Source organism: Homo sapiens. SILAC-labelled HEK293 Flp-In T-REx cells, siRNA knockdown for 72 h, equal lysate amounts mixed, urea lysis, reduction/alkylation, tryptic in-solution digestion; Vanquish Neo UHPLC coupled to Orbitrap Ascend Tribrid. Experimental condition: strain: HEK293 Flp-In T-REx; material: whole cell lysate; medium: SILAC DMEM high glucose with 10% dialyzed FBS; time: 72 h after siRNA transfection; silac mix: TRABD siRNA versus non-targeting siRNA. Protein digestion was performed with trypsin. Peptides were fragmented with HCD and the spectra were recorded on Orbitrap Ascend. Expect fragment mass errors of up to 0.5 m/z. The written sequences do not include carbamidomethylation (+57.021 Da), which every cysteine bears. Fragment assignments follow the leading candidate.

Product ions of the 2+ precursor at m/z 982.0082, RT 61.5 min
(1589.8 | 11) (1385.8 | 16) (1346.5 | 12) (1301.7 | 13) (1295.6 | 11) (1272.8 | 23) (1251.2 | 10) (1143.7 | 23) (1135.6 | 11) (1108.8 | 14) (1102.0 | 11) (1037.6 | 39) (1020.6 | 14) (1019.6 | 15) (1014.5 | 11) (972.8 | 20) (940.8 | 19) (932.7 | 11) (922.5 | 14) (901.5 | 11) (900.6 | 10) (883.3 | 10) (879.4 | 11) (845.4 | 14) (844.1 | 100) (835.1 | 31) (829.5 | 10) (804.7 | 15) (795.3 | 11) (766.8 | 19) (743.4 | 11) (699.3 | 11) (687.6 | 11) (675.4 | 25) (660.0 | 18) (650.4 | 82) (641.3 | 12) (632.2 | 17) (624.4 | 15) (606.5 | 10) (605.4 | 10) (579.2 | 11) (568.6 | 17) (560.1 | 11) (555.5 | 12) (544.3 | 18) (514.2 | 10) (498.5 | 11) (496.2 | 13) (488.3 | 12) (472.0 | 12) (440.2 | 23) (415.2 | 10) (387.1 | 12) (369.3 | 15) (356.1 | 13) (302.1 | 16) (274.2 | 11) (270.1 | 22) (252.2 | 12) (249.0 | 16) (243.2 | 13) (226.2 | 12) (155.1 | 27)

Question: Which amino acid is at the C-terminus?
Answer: K, lysine.

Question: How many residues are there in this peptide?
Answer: The peptide has 17 residues.

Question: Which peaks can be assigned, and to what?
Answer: {"y1": 155.1, "y2": 270.1, "y3": 369.3, "y4": 440.2, "y6": 650.4, "y8": 901.5, "y10": 1143.7, "y11": 1272.8, "y12": 1385.8, "y14": 1589.8, "y15(2+)": 844.1, "y2-18": 252.2, "y15-18(2+)": 835.1, "b3-18": 356.1, "b11-18": 1295.6, "a2": 249.0}

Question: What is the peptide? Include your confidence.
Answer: EFPGFLENQK[+8.0142]DPLAVDK[+8.0142]
Probability: 99%
Runners-up: -

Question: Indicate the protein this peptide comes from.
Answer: Protein S100-A10 (S100A10, P60903), residues 38 to 54.

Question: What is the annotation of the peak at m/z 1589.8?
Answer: The peak at m/z 1589.8 belongs to y14, i.e. the last 14 residues (GFLENQKDPLAVDK), charge 1+.

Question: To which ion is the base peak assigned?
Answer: Assignment for m/z 844.1: y15(2+), i.e. the last 15 residues (PGFLENQKDPLAVDK), charge 2+.